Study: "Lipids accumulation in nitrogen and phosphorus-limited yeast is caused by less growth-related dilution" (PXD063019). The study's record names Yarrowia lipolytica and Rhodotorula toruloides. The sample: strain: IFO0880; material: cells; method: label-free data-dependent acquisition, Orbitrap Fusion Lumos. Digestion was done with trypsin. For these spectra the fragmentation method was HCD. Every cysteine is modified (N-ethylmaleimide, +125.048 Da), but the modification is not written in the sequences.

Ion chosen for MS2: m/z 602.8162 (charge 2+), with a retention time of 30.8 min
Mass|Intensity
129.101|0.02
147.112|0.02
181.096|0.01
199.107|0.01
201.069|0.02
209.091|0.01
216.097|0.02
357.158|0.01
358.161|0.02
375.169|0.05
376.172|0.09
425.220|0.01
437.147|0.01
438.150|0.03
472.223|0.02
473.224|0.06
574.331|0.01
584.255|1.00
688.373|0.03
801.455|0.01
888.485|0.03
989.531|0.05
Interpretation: SQTSINGVGSVR
Certainty: good, 90%
Formula: C48H85N17O19; Monoisotopic mass: 1203.6208 Da; Backbone bonds with an ion: 5 of 11; Residues the ladder does not order: S1-Q2, G7-R12
Matched peaks: 216.10 is b2; 574.33 is y6; 688.37 is y7; 801.46 is y8; 888.49 is y9; 989.53 is y10